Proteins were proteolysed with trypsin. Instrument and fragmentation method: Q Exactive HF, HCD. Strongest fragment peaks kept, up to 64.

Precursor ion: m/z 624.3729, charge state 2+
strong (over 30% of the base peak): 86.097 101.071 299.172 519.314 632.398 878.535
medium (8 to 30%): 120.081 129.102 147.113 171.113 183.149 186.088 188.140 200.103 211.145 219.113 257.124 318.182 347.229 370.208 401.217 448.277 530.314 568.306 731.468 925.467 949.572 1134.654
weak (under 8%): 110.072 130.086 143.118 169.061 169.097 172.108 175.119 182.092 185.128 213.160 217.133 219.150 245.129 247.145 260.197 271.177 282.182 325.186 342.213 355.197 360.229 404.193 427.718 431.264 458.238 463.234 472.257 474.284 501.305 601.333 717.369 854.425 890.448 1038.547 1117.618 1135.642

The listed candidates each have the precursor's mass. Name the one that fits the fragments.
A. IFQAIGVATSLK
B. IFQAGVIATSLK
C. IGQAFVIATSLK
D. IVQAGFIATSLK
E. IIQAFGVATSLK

C = IGQAFVIATSLK.

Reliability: confident, 99%
Fragment assignments: y(1) (147.113), y(2) (260.197), y(3) (347.229), y(4) (448.277), y(5) (519.314), y(6) (632.398), y(7) (731.468), y(8) (878.535), y(9) (949.572), y(11) (1134.654), b(2) (171.113), b(3) (299.172), b(4) (370.208), y(1)-H2O (129.102), y(1)-NH3 (130.086), y(5)-H2O (501.305), y(10)-H2O^2 (530.314), y(11)-NH3 (1117.618), a(2) (143.118), a(3) (271.177), a(4) (342.213), int QA-CO (172.108), int IA (185.128), int GQ (186.088), int QA (200.103), int VI (213.160), int AF (219.113), int FV-CO (219.150), int FV (247.145), int GQA (257.124), int AFV (318.182), int FVI (360.229), int GQAF (404.193), int AFVI (431.264), Imm-L/I (86.097), Imm-Q (101.071), Imm-F (120.081)